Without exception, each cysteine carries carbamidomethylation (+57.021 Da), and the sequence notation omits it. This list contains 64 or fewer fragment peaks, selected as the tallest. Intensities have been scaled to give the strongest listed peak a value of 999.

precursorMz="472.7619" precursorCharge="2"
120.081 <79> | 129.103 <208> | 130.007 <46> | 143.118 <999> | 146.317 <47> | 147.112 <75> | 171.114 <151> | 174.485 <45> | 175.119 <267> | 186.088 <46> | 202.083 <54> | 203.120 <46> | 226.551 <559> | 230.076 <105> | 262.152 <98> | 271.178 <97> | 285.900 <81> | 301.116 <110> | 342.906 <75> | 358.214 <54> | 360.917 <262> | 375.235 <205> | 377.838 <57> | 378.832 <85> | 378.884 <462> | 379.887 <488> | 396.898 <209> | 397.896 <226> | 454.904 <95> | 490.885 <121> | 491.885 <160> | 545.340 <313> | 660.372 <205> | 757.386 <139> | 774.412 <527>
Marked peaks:
y1 +R	175.12
y2 +S	262.15
y3 +I	375.24
y5 +AV	545.34
y6 +D	660.37
y7 +N	774.41
b2 +GI	171.11
y3-17	358.21
y7-17	757.39
a2	143.12
int(ND-28)	202.08
int(ND)	230.08
int(NDA)	301.12
Sequences that fit:
1. GINDAVISR (confidence 0.99)
Modifications: none
Calculated monoisotopic mass: 943.5087 Da
Error: +0.6 ppm
Share of listed intensity explained: 47%
Bonds covered: 6 of 8
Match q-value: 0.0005
Source protein: 2-oxoglutarate dehydrogenase, mitochondrial (FOMPIDRAFT_130544, S8FDL0)
Residues: 903-911
Residues the ladder does not order: G1-I2, A5-V6

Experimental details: The sample was prepared from Fomitopsis pinicola. The protein sample was treated with trypsin for digestion. Instrument | Orbitrap Exploris 480.